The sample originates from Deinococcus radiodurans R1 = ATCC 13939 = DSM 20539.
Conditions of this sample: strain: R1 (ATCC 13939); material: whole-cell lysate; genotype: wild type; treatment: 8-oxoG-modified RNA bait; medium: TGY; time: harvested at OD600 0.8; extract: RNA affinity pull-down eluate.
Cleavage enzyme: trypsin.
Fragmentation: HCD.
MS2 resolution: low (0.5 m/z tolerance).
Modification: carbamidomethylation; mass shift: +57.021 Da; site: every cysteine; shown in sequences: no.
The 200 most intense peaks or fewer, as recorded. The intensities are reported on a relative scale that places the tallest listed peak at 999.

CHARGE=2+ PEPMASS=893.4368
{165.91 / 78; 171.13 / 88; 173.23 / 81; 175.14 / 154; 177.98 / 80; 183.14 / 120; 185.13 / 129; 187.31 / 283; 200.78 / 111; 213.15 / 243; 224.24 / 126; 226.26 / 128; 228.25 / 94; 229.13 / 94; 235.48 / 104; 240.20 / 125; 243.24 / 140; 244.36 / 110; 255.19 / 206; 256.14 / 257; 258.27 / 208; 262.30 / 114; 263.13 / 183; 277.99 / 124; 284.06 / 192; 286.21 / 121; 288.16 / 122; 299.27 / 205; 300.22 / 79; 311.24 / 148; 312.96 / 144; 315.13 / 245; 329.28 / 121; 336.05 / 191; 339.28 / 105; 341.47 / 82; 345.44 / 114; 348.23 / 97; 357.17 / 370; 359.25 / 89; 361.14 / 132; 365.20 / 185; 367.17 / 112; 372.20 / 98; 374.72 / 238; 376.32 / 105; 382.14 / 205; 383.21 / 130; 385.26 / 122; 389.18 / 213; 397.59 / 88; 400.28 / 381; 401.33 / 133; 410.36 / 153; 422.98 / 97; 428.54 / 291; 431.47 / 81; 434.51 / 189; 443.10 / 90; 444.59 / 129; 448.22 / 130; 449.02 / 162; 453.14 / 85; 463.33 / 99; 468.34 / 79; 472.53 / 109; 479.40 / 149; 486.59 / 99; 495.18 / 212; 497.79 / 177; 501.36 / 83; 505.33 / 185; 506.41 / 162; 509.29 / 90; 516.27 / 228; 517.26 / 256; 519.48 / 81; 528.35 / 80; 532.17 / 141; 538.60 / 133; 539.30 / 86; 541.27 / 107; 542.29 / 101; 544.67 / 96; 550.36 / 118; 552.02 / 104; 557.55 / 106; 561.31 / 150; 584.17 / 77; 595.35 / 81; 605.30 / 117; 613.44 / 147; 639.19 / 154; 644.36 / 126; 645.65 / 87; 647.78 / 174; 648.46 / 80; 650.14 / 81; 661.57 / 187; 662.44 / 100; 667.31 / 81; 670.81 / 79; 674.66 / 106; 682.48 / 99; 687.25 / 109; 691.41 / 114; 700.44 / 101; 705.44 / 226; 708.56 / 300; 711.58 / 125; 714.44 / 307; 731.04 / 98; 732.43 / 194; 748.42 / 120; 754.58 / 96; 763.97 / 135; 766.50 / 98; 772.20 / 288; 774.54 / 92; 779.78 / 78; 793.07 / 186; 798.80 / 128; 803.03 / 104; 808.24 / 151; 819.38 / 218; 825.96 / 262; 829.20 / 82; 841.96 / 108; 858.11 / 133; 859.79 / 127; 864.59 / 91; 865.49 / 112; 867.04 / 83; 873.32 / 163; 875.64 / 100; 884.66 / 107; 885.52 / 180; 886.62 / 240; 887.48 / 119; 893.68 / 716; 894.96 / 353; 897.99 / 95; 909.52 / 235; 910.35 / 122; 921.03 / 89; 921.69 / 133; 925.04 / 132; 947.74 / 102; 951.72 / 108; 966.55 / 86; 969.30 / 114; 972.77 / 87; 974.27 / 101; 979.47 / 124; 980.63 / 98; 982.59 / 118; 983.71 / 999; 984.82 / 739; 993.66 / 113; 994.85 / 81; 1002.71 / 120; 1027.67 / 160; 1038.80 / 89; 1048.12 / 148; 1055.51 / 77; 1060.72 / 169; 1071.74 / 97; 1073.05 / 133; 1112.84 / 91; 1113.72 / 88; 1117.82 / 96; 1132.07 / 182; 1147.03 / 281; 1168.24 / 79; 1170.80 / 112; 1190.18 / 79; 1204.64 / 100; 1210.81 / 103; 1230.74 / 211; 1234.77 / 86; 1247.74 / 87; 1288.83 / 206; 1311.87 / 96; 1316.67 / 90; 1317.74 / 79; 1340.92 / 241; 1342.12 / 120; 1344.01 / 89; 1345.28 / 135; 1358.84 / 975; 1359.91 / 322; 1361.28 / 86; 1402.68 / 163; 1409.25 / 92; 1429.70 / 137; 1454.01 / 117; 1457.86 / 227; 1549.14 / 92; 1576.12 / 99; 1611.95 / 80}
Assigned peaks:
983.71 → y9
1358.84 → y12
984.82 → y9 iso1
400.28 → a5
357.17 → b4
1359.91 → y12 iso1
428.54 → b5
886.62 → y8
175.14 → y1
410.36 → b5-H2O
224.24 → b3-H2O
887.48 → y8 iso1
884.66 → parent-H2O²⁺
339.28 → b4-H2O
1611.95 → b16
Best candidate: AGLDAPDYPPEVLSGER
Estimated probability: 0.99
Close rivals: none
Monoisotopic mass: 1784.8581 Da; Precursor mass error: +0.5 ppm; Explained intensity: 17%; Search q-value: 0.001; Source protein: Phytoene dehydrogenase (DR_0861, Q9RW08); Residues: 90-106; Observed mass: 1784.859 Da